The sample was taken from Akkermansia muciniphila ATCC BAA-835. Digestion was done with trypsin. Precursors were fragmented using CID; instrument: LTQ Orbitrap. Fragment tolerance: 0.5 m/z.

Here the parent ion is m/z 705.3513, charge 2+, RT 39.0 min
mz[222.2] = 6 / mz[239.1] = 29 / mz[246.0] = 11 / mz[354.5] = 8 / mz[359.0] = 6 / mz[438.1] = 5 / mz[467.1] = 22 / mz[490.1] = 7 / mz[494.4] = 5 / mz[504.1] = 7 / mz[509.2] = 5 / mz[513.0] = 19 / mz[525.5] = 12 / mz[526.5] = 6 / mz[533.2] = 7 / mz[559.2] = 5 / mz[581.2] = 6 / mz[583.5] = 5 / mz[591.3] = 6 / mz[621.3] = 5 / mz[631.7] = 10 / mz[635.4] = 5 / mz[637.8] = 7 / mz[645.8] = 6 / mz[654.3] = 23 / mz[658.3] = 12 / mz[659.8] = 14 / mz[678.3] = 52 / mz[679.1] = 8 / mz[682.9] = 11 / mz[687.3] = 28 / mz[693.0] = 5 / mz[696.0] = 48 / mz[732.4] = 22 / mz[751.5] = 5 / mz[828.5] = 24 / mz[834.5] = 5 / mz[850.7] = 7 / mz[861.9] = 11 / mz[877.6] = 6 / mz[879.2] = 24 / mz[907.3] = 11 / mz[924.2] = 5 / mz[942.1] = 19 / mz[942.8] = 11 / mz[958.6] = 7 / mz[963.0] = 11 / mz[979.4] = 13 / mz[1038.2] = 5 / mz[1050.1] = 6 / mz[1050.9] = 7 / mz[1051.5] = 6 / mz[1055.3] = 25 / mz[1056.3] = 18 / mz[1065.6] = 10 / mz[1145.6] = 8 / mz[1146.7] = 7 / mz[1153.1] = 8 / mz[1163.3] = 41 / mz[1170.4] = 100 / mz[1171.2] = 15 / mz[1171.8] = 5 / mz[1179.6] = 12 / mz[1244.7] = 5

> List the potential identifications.
ETNGEFPEFLVK
Match confidence: 99%

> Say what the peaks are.
246.0	y2
635.4	y5
678.3	b6
696.0	precursor-H2O^2+
732.4	y6
879.2	y7
1051.5	b9
1065.6	y9
1179.6	y10

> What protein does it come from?
DNA gyrase subunit B (gyrB, B2URM5), residues 646 to 657.